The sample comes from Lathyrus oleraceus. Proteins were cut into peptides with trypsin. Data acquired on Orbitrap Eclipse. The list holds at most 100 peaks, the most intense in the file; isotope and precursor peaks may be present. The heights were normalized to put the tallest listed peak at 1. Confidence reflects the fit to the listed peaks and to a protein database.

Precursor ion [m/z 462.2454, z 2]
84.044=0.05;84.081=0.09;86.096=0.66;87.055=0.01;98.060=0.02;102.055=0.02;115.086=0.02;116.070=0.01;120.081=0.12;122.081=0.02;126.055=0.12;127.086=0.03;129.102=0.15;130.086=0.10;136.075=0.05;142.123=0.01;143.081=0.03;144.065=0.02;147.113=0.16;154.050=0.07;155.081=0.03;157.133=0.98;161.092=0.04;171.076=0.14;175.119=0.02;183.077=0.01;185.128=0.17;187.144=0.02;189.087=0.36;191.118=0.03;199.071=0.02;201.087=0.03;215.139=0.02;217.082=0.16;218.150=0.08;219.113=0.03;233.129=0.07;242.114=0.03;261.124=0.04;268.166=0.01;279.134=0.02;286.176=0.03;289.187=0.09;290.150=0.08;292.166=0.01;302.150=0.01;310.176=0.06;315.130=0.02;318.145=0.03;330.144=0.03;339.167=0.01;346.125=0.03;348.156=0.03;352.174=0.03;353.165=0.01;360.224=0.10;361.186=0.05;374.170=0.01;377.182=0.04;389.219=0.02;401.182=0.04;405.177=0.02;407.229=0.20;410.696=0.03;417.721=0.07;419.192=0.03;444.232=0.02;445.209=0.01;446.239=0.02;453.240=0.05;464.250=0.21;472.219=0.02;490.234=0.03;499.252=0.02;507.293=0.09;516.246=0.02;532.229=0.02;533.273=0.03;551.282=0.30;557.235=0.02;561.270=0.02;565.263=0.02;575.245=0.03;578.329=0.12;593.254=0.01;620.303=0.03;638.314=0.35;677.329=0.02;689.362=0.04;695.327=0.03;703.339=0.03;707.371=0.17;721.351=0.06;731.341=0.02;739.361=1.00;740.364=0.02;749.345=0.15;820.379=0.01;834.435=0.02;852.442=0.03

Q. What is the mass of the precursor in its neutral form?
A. 922.476 Da, i.e. (m/z − 1.00728) × 2.

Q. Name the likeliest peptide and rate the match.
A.
* ALTSSGPYK | 99%

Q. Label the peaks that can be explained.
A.
y1 147.113
y2 310.176
y3 407.229
y4 464.250
y5 551.282
y6 638.314
y7 739.361
y8 852.442
b2 185.128
b3 286.176
y1-H2O 129.102
y1-NH3 130.086
y2-H2O 292.166
y3-H2O 389.219
y4-H2O 446.239
y5-H2O 533.273
y6-H2O 620.303
y7-H2O 721.351
y8-H2O 834.435
y8-H2O^2+ 417.721
b3-H2O 268.166
b6-H2O 499.252
a2 157.133
precursor-H2O^2+ 453.240
int GP-CO 127.086
int GP 155.081
int TS-CO 161.092
int TS-H2O 171.076
int LT-CO 187.144
int TS 189.087
int LT 215.139
int PY-CO 233.129
int SGP 242.114
int PY 261.124
int GPY 318.145
int SGPY 405.177
K-NH3 immonium 84.081
L/I immonium 86.096
Y immonium 136.075
y7 13C 740.364
Probably co-isolated: SEEAFAAAK (2+, m/z 462.23): b2 217.082, y2 218.150, y3 289.187, b3 346.125, y4 360.224, y5 507.293, y6 578.329, y7 707.371